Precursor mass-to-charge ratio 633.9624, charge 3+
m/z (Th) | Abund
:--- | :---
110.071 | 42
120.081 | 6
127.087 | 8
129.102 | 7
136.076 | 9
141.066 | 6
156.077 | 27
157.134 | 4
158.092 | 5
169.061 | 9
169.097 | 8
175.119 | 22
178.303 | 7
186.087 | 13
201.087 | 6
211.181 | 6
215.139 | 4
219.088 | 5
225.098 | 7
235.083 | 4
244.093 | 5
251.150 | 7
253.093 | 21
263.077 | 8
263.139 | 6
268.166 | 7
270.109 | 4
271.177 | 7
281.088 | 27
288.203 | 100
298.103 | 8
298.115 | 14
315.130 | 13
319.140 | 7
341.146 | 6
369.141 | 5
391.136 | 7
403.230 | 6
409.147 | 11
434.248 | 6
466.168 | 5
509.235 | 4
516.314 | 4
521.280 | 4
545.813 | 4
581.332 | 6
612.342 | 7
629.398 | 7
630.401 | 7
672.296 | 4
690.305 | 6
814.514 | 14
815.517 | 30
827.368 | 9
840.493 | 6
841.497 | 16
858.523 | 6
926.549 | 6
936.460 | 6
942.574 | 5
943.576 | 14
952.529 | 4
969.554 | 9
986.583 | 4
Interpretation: ANEALTSGSELHLEEYH, probability 90%
Mods: none; Elemental formula: C81H122N22O31; Mass error: +0.4 ppm; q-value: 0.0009; From protein: Hemocyanin subunit 2 (A0A0U1ZZD3); Organism: Scylla paramamosain; Precursor neutral mass: 1898.865 Da
Annotated peaks: 110.071 immonium H, 136.076 immonium Y, 156.077 y1, 158.092 a2, 169.061 b2-NH3, 186.087 b2, 298.103 b3-NH3, 315.130 b3, 319.140 y2, 369.141 b4-NH3, 509.235 internal-HLEE, 672.296 y5-H2O, 690.305 y5, 827.368 y6

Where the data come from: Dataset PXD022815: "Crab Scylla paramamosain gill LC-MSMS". The sample comes from Scylla paramamosain. Enzyme used for proteolysis: trypsin. MS instrument: Orbitrap Fusion Lumos | fragmentation: HCD.